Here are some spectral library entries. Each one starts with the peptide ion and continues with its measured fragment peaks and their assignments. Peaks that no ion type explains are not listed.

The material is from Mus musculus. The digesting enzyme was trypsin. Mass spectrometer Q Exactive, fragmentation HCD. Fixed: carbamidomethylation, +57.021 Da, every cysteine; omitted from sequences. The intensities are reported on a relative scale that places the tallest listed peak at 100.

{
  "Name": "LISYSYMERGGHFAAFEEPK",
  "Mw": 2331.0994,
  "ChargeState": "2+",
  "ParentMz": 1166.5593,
  "mz": [199.181, 226.155, 227.176, 244.166, 314.208, 355.198, 373.208, 406.162, 502.250, 649.323, 697.824, 720.355, 771.349, 791.399, 806.886, 842.404, 915.937, 928.424, 938.459, 980.461, 1009.952, 1035.984, 1044.981, 1053.467, 1075.527, 1093.502, 1094.001, 1143.540, 1157.557, 1189.569, 1200.571, 1257.593, 1345.663, 1366.669, 1394.672, 1457.689, 1474.715, 1541.714, 1612.772, 1683.814, 1830.858, 1959.925, 2060.963, 2088.968],
  "y": [7, 15, 4, 61, 2, 25, 9, 3, 11, 20, 3, 11, 12, 10, 12, 28, 13, 3, 12, 22, 3, 3, 100, 13, 3, 3, 7, 3, 25, 3, 3, 6, 6, 3, 14, 3, 7, 11, 12, 15, 11, 22, 4, 36],
  "ann": ["a2", "y2-H2O", "b2", "y2", "b3", "y3-H2O", "y3", "internal-FEE", "y4", "y5", "b12^2", "y6", "b13^2", "y7", "b14^2", "b15^2", "b16^2", "y16^2", "y8", "b17^2", "y17^2", "b18-H2O^2", "b18^2", "y18^2", "y9", "b19^2", "b19^2+i", "b9", "prec-H2O^2", "y11", "b10", "b11", "y12", "a12", "b12", "y13-NH3", "y13", "b13", "b14", "b15", "b16", "b17", "a18", "b18"]
}
P(correct): 99%

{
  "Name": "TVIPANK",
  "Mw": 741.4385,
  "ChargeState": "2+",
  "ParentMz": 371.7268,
  "mz": [70.066, 72.082, 74.061, 84.082, 86.097, 129.103, 130.087, 141.103, 147.113, 169.097, 173.129, 183.113, 183.149, 201.124, 211.145, 215.126, 243.146, 244.129, 261.156, 271.669, 283.141, 314.210, 332.193, 396.225, 411.235, 412.220, 429.246, 542.331],
  "y": [12, 5, 6, 3, 29, 9, 2, 1, 5, 3, 100, 2, 3, 49, 4, 4, 2, 2, 12, 3, 7, 1, 5, 2, 2, 2, 40, 15],
  "ann": ["P immonium", "V immonium", "a1", "K-NH3 immonium", "L/I immonium", "y1-H2O", "y1-NH3", "internal-PA-CO", "y1", "internal-PA", "a2", "b2-H2O", "internal-IP-CO", "b2", "internal-IP", "y4^2", "y2-H2O", "y2-NH3", "y2", "y5^2", "internal-PAN", "b3", "y3", "internal-IPAN", "y4-H2O", "y4-NH3", "y4", "y5"]
}
P(correct): 99%